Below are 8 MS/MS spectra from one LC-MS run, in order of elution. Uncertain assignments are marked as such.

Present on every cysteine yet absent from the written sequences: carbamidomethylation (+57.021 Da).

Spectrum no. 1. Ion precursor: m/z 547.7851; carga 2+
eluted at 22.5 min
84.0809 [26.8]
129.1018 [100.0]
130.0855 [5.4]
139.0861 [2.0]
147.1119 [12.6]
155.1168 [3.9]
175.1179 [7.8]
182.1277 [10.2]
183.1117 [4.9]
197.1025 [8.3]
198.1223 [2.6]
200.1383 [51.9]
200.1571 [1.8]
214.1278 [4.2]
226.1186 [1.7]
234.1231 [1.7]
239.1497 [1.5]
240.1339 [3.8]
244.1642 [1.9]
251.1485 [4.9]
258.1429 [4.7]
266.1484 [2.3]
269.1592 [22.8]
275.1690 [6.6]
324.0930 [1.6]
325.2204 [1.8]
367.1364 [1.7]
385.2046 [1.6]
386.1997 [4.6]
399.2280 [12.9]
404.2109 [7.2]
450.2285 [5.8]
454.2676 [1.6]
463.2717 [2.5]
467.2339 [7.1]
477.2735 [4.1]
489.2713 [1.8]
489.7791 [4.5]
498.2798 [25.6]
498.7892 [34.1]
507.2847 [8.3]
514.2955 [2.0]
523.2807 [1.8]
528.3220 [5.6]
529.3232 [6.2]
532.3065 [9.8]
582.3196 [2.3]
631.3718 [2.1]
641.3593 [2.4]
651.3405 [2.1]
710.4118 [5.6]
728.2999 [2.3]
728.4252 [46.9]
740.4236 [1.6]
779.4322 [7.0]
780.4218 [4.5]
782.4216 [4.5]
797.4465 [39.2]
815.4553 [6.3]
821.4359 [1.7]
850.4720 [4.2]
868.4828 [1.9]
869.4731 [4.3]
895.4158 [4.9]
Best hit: AKS(+79.97)PVKEGAK
Confidence: firm, 99%
Theoretical neutral mass: 1093.5533 Da | Species: Rattus norvegicus
Interpreted peaks:
| m/z | ion |
|---|---|
| 147.1119 | y1 +K |
| 275.1690 | y3 +GA |
| 404.2109 | y4 +E |
| 532.3065 | y5 +K |
| 631.3718 | y6 +V |
| 728.4252 | y7 +P |
| 895.4158 | y8 +S(+79.97) |
| 200.1383 | b2 +AK |
| 367.1364 | b3 +S(+79.97) |
| 129.1018 | y1-H2O |
| 130.0855 | y1-NH3 |
| 258.1429 | y3-NH3 |
| 386.1997 | y4-H2O |
| 514.2955 | y5-H2O |
| 710.4118 | y7-H2O |
| 797.4465 | y8-H3PO4 |
| 399.2280 | y8-H3PO4²⁺ |
| 463.2717 | y9-H3PO4²⁺ |
| 182.1277 | b2-H2O |
| 183.1117 | b2-NH3 |
| 269.1592 | b3-H3PO4 |
| 779.4322 | b8-H3PO4 |
| 850.4720 | b9-H3PO4 |
| 498.7892 | precursor-H3PO4²⁺ |
| 325.2204 | int PVK |
| 582.3196 | int PVKEGA |
| 84.0809 | immonium K-NH3 |

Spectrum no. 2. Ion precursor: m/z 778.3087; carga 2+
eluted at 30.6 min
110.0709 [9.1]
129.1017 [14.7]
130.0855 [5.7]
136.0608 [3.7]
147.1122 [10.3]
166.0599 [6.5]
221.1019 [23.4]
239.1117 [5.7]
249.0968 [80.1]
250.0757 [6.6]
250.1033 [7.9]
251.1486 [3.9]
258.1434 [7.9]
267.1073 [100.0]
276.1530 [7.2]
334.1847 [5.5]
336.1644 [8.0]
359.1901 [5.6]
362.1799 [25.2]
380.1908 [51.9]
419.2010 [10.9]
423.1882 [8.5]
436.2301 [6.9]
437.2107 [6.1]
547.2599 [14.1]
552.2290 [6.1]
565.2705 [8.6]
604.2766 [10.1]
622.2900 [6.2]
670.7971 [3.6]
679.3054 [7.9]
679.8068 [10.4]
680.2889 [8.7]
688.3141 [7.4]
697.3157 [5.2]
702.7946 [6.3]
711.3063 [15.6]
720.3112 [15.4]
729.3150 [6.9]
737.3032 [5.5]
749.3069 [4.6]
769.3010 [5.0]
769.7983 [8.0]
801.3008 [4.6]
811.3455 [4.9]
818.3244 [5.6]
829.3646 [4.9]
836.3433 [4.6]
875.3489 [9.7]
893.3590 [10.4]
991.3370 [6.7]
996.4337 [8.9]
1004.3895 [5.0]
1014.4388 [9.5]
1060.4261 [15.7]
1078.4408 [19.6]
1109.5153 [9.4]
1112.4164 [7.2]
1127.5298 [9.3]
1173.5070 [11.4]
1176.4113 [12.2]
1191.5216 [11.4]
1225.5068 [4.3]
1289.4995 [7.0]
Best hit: EHLGQGSS(+79.97)QEM(+15.99)EK
Confidence: fair, 70%
Runners-up: EHLGQGS(+79.97)SQEM(+15.99)EK, speculative, 30%
Species: Rattus norvegicus
Interpreted peaks, assuming the first:
| m/z | ion |
|---|---|
| 147.1122 | y1 +K |
| 276.1530 | y2 +E |
| 423.1882 | y3 +M(+15.99) |
| 552.2290 | y4 +E |
| 680.2889 | y5 +Q |
| 991.3370 | y8 +GSS(+79.97) |
| 1176.4113 | y10 +GQ |
| 1289.4995 | y11 +L |
| 267.1073 | b2 +EH |
| 380.1908 | b3 +L |
| 437.2107 | b4 +G |
| 565.2705 | b5 +Q |
| 622.2900 | b6 +G |
| 129.1017 | y1-H2O |
| 130.0855 | y1-NH3 |
| 258.1434 | y2-H2O |
| 359.1901 | y3-CH4SO |
| 749.3069 | y6-H3PO4 |
| 836.3433 | y7-H3PO4 |
| 893.3590 | y8-H3PO4 |
| 1078.4408 | y10-H3PO4 |
| 1112.4164 | y10-CH4SO |
| 1191.5216 | y11-H3PO4 |
| 1225.5068 | y11-CH4SO |
| 249.0968 | b2-H2O |
| 362.1799 | b3-H2O |
| 419.2010 | b4-H2O |
| 547.2599 | b5-H2O |
| 604.2766 | b6-H2O |
| 239.1117 | a2 |
| 729.3150 | precursor-H3PO4²⁺ |
| 769.3010 | precursor-H2O²⁺ |
| 769.7983 | precursor-NH3²⁺ |
| 251.1486 | int HL |
| 436.2301 | int HLGQ |
| 110.0709 | immonium H |

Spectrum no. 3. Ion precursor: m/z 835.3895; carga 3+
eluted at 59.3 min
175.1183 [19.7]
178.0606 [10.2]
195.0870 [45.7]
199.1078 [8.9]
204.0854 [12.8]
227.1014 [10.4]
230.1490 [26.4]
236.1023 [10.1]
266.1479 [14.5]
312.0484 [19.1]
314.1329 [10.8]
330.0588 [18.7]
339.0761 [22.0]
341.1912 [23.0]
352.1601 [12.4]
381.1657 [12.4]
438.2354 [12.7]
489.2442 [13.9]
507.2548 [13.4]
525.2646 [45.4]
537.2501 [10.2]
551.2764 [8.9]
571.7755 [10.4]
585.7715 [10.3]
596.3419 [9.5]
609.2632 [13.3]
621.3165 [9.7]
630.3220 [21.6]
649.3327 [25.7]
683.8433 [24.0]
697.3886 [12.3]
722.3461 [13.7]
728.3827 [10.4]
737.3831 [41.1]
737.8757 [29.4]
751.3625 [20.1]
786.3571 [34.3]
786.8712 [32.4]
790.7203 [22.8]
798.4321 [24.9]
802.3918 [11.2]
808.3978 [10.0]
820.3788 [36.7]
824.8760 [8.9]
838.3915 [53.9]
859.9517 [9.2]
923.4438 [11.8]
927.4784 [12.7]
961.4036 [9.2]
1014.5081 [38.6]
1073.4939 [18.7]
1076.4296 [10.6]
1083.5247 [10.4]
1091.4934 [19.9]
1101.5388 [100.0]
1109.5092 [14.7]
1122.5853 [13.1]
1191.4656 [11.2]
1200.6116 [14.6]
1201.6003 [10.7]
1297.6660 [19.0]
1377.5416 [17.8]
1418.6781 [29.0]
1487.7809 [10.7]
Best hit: EPTKSPESPSS(+79.97)PVSSETTSSFKK
Confidence: good, 85%
Runners-up: EPTKS(+79.97)PESPSSPVSSETTSSFKK, speculative, 5%
Theoretical neutral mass: 2503.1367 Da | Species: Rattus norvegicus
Interpreted peaks, assuming the first:
| m/z | ion |
|---|---|
| 596.3419 | y5 |
| 697.3886 | y6 +T |
| 798.4321 | y7 +T |
| 927.4784 | y8 +E |
| 1014.5081 | y9 +S |
| 1101.5388 | y10 +S |
| 551.2764 | y10²⁺ |
| 1200.6116 | y11 +V |
| 1297.6660 | y12 +P |
| 649.3327 | y12²⁺ |
| 824.8760 | y15²⁺ +PSS(+79.97) |
| 227.1014 | b2 +EP |
| 1083.5247 | y10-H2O |
| 683.8433 | y13-H3PO4²⁺ |
| 438.2354 | b4-H2O |
| 525.2646 | b5-H2O |
| 751.3625 | b7-H2O |
| 838.3915 | b8-H2O |
| 1109.5092 | b11-H3PO4 |
| 199.1078 | a2 |
| 314.1329 | int SPE |

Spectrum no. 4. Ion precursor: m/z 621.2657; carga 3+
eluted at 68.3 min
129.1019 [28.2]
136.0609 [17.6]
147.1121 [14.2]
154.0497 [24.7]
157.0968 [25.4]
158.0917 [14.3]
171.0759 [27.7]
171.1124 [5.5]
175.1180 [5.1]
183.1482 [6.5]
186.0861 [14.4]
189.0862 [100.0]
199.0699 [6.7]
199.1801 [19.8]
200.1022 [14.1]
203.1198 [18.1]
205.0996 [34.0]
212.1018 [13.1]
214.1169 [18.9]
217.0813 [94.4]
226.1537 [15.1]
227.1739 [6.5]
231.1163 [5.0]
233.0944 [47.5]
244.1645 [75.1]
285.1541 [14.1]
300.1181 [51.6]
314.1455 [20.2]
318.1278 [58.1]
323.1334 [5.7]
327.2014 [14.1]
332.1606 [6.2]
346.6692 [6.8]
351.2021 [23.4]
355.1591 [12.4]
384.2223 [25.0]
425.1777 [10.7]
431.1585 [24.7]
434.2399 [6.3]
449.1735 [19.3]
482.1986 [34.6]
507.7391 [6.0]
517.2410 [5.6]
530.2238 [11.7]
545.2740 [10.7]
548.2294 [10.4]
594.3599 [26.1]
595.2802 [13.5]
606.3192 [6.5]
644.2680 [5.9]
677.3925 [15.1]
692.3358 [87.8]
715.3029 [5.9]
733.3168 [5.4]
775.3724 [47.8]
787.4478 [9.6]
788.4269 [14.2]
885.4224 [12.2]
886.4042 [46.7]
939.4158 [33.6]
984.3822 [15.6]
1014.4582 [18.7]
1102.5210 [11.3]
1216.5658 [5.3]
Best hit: SETMVNAQQT(+79.97)PLGT(+79.97)PK
Confidence: firm, 99%
Theoretical neutral mass: 1860.7730 Da | Species: Rattus norvegicus
Interpreted peaks:
| m/z | ion |
|---|---|
| 147.1121 | y1 +K |
| 244.1645 | y2 +P |
| 425.1777 | y3 +T(+79.97) |
| 482.1986 | y4 +G |
| 595.2802 | y5 +L |
| 692.3358 | y6 +P |
| 346.6692 | y6²⁺ |
| 217.0813 | b2 +SE |
| 318.1278 | b3 +T |
| 449.1735 | b4 +M |
| 548.2294 | b5 +V |
| 733.3168 | b7 +NA |
| 129.1019 | y1-H2O |
| 226.1537 | y2-H2O |
| 327.2014 | y3-H3PO4 |
| 384.2223 | y4-H3PO4 |
| 594.3599 | y6-H3PO4 |
| 775.3724 | y7-H3PO4 |
| 984.3822 | y8-NH3 |
| 1102.5210 | y10-H3PO4 |
| 1216.5658 | y11-H3PO4 |
| 199.0699 | b2-H2O |
| 300.1181 | b3-H2O |
| 431.1585 | b4-H2O |
| 530.2238 | b5-H2O |
| 644.2680 | b6-H2O |
| 715.3029 | b7-H2O |
| 189.0862 | a2 |
| 158.0917 | int NA-CO |
| 171.1124 | int LG |
| 186.0861 | int NA |
| 200.1022 | int AQ |
| 203.1198 | int MV-CO |
| 205.0996 | int TM-CO |
| 214.1169 | int VN |
| 231.1163 | int MV |
| 233.0944 | int TM |
| 285.1541 | int VNA |
| 314.1455 | int NAQ |
| 332.1606 | int TMV |

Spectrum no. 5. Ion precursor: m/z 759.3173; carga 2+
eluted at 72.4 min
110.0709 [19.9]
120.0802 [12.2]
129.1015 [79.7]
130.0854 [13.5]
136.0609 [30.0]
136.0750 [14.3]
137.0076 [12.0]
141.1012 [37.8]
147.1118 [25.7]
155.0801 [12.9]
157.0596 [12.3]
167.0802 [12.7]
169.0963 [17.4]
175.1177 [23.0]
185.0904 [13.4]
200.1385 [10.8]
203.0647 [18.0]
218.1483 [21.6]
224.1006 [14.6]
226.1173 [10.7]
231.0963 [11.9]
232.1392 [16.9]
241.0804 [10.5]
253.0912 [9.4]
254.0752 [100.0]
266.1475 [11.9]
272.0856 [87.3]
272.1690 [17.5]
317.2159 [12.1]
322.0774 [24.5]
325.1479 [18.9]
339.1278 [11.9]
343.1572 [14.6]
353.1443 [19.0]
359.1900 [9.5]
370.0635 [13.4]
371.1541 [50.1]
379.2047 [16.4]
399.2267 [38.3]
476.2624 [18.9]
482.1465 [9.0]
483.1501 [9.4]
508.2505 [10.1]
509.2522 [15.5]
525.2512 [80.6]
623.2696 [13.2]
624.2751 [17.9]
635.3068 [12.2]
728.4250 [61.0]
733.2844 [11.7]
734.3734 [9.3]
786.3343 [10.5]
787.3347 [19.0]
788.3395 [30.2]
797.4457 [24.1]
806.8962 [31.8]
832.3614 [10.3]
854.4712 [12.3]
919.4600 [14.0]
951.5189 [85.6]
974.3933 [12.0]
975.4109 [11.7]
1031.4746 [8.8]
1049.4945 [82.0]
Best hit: DSS(+79.97)VPGS(+79.97)PSNIVAK
Confidence: good, 90%
Runners-up: DS(+79.97)SVPGS(+79.97)PSNIVAK, speculative, 10%
Theoretical neutral mass: 1516.6212 Da | Species: Rattus norvegicus
Interpreted peaks, assuming the first:
| m/z | ion |
|---|---|
| 147.1118 | y1 +K |
| 218.1483 | y2 +A |
| 317.2159 | y3 +V |
| 728.4250 | y7 |
| 1049.4945 | y10 +PGS(+79.97) |
| 525.2512 | y10²⁺ |
| 203.0647 | b2 +DS |
| 370.0635 | b3 +S(+79.97) |
| 129.1015 | y1-H2O |
| 130.0854 | y1-NH3 |
| 200.1385 | y2-H2O |
| 797.4457 | y8-H3PO4 |
| 399.2267 | y8-H3PO4²⁺ |
| 854.4712 | y9-H3PO4 |
| 951.5189 | y10-H3PO4 |
| 476.2624 | y10-H3PO4²⁺ |
| 272.0856 | b3-H3PO4 |
| 371.1541 | b4-H3PO4 |
| 155.0801 | int PG |
| 167.0802 | int PS-H2O |
| 185.0904 | int PS |
| 322.0774 | int PGS(+79.97) |

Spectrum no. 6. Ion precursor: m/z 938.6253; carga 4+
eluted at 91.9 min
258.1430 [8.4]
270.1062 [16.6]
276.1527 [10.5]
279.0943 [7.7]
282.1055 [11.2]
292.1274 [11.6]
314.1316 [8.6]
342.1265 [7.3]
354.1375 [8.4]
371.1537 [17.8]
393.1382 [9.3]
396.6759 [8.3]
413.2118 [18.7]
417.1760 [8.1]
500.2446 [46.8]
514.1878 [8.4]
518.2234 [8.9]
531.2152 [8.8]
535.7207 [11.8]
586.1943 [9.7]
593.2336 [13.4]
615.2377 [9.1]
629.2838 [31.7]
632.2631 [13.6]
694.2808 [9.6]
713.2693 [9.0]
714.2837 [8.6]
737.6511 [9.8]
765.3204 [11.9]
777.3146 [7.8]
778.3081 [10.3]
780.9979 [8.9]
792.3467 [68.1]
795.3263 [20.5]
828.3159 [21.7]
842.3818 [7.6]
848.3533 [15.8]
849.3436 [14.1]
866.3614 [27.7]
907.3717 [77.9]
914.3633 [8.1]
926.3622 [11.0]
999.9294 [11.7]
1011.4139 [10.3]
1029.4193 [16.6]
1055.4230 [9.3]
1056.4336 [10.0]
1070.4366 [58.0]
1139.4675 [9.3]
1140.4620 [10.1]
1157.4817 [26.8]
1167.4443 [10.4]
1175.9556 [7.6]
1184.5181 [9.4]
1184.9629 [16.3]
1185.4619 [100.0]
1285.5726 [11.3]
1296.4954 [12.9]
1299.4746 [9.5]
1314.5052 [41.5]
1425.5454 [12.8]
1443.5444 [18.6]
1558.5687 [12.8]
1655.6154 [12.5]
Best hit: TPGDFNYAYQKPESTTES(+79.97)PDEEDYDYESHEK
Confidence: tentative, 50%
Runners-up: TPGDFNYAYQKPES(+79.97)TTESPDEEDYDYESHEK, speculative, 25%; TPGDFNYAYQKPEST(+79.97)TESPDEEDYDYESHEK, speculative, 10%; TPGDFNYAYQKPESTT(+79.97)ESPDEEDYDYESHEK, speculative, 10%
Species: Rattus norvegicus
Interpreted peaks, assuming the first:
| m/z | ion |
|---|---|
| 276.1527 | y2 +EK |
| 413.2118 | y3 +H |
| 500.2446 | y4 +S |
| 629.2838 | y5 +E |
| 792.3467 | y6 +Y |
| 396.6759 | y6²⁺ |
| 907.3717 | y7 +D |
| 1070.4366 | y8 +Y |
| 535.7207 | y8²⁺ |
| 1185.4619 | y9 +D |
| 593.2336 | y9²⁺ |
| 1314.5052 | y10 +E |
| 1443.5444 | y11 +E |
| 1558.5687 | y12 +D |
| 1655.6154 | y13 +P |
| 828.3159 | y13²⁺ |
| 371.1537 | b4 |
| 518.2234 | b5 +F |
| 632.2631 | b6 +N |
| 795.3263 | b7 +Y |
| 866.3614 | b8 +A |
| 1029.4193 | b9 +Y |
| 1157.4817 | b10 +Q |
| 1285.5726 | b11 +K |
| 258.1430 | y2-H2O |
| 1167.4443 | y9-H2O |
| 1296.4954 | y10-H2O |
| 1425.5454 | y11-H2O |
| 713.2693 | y11-H2O²⁺ |
| 1184.9629 | y20-H3PO4²⁺ |
| 615.2377 | b6-NH3 |
| 777.3146 | b7-H2O |
| 848.3533 | b8-H2O |
| 849.3436 | b8-NH3 |
| 1011.4139 | b9-H2O |
| 1139.4675 | b10-H2O |
| 1140.4620 | b10-NH3 |
| 999.9294 | b18-H3PO4²⁺ |
| 270.1062 | int PGD |
| 279.0943 | int DY |
| 292.1274 | int YQ |
| 314.1316 | int PES |
| 342.1265 | int PDE |
| 354.1375 | int ESH |
| 417.1760 | int PGDF |
| 531.2152 | int PGDFN |
| 586.1943 | int PDEED |
| 694.2808 | int PGDFNY |

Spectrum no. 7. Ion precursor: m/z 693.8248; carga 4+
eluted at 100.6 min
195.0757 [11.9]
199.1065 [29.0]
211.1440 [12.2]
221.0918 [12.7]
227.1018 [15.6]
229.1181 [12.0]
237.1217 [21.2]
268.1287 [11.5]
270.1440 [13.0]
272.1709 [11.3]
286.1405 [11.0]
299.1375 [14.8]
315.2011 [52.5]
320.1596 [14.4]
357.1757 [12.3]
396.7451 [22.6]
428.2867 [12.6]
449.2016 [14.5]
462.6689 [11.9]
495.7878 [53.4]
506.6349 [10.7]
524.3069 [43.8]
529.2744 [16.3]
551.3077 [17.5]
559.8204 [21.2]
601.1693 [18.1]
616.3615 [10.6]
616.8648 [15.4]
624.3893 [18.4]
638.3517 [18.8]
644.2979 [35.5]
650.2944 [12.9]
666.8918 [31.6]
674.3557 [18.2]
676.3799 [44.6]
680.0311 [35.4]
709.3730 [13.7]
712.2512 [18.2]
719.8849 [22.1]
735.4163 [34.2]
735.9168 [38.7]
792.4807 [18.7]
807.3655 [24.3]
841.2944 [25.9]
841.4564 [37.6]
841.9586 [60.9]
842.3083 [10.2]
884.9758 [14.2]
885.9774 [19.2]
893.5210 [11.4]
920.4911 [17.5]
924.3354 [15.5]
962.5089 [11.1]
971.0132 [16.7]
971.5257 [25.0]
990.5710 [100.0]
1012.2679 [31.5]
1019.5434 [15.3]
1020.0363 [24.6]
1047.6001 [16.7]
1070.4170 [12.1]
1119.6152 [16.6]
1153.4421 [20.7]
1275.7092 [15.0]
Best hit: KT(+79.97)TDADETQTYYGVEPSLQHLPAK
Confidence: tentative, 50%
Runners-up: KTT(+79.97)DADETQTYYGVEPSLQHLPAK, tentative, 40%
Species: Rattus norvegicus
Interpreted peaks, assuming the first:
| m/z | ion |
|---|---|
| 315.2011 | y3 +PAK |
| 428.2867 | y4 +L |
| 893.5210 | y8 |
| 990.5710 | y9 +P |
| 495.7878 | y9²⁺ |
| 1119.6152 | y10 +E |
| 1275.7092 | y12 +GV |
| 638.3517 | y12²⁺ |
| 719.8849 | y13²⁺ +Y |
| 712.2512 | b6 |
| 841.2944 | b7 +E |
| 1070.4170 | b9 +TQ |
| 676.3799 | y6-NH3 |
| 551.3077 | y10-H2O²⁺ |
| 924.3354 | b8-H2O |
| 462.6689 | b8-H2O²⁺ |
| 1153.4421 | b10-H2O |
| 268.1287 | int GVE-H2O |
| 286.1405 | int GVE |
| 320.1596 | int YGV |
| 449.2016 | int YGVE |

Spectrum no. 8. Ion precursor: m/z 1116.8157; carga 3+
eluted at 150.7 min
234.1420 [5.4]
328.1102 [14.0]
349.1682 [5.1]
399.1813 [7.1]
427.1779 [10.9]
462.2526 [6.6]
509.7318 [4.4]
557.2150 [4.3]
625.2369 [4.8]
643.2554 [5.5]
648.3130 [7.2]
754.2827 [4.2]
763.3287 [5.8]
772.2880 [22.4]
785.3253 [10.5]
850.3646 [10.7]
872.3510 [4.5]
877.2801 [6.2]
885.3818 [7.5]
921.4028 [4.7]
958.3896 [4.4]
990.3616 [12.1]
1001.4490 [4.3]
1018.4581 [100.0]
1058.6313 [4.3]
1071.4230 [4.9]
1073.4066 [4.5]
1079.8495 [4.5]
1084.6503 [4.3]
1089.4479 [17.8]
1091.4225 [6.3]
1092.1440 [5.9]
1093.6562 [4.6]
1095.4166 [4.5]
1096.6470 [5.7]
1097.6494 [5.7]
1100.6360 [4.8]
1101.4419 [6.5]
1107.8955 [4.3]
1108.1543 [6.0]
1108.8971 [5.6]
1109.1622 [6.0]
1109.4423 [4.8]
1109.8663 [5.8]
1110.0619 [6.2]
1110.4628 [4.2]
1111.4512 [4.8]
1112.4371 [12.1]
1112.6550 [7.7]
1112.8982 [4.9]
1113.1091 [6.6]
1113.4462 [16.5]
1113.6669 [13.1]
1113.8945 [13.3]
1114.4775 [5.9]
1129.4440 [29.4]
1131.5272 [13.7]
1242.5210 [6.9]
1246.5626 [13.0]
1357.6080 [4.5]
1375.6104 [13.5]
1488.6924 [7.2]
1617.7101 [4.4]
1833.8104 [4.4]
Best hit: EAMDDEGELVPDDVSEEIEDLPASDADLDSK
Confidence: good, 90%
Theoretical neutral mass: 3347.4246 Da
Interpreted peaks:
| m/z | ion |
|---|---|
| 234.1420 | y2 +SK |
| 349.1682 | y3 +D |
| 462.2526 | y4 +L |
| 648.3130 | y6 +AD |
| 850.3646 | y8 +SD |
| 921.4028 | y9 +A |
| 1018.4581 | y10 +P |
| 509.7318 | y10²⁺ |
| 1246.5626 | y12 +DL |
| 1375.6104 | y13 +E |
| 1488.6924 | y14 +I |
| 1833.8104 | y17 +SEE |
| 877.2801 | b8 |
| 990.3616 | b9 +L |
| 1357.6080 | y13-H2O |
| 1071.4230 | b10-H2O |
| 328.1102 | int PDD |
| 427.1779 | int VPDD |
| 557.2150 | int PASDAD |

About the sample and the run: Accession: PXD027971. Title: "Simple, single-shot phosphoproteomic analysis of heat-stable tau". Species in the dataset: Macaca mulatta and Rattus norvegicus. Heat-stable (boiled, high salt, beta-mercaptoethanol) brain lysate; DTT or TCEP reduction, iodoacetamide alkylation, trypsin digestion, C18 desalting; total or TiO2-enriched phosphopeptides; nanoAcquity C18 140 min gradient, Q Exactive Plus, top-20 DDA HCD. Enzyme used for proteolysis: trypsin.